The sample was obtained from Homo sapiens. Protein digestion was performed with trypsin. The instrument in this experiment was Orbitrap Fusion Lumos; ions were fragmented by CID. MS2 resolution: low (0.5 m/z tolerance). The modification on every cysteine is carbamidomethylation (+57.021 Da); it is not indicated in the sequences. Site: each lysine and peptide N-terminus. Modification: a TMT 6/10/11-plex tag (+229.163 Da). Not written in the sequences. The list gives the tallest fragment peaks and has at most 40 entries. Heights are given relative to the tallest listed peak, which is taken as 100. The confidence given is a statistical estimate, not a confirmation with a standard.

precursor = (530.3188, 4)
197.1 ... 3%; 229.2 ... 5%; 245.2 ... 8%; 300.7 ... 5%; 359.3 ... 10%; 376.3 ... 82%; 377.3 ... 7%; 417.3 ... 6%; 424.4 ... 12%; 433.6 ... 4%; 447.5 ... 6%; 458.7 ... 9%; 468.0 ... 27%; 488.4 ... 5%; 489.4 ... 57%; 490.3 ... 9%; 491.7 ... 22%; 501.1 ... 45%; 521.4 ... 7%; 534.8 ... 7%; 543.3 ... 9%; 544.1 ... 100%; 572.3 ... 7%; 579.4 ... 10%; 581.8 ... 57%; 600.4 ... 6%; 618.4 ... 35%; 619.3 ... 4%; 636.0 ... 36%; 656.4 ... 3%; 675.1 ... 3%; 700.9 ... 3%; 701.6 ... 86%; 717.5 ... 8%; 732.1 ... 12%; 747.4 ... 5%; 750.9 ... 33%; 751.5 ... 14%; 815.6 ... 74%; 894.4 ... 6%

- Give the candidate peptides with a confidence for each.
  1. AELINIHHLMVELK, 99%

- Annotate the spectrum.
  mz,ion
245.2,y2^2
359.3,y4^2 or y1-NH3
376.3,y1
377.3,y1 iso1
424.4,b9^3
468.0,b10^3
489.4,y2
490.3,y2 iso1
501.1,b11^3
543.3,b3
544.1,b12^3
579.4,b8^2
581.8,b13^3
600.4,y3-H2O
618.4,y3
619.3,y3 iso1
636.0,b9^2
656.4,b4
675.1,y9^2
701.6,b10^2
717.5,y4
732.1,y10^2
750.9,b11^2
815.6,b12^2

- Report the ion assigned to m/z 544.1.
  The peak at m/z 544.1 is the ion b12^3, which here means the first 12 residues (AELINIHHLMVE), charge 3+.

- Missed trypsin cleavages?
  None were missed.

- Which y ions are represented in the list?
  y1, y2, y3, y4, y9 and y10.

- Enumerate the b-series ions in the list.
  b3, b4, b8, b9, b10, b11, b12 and b13.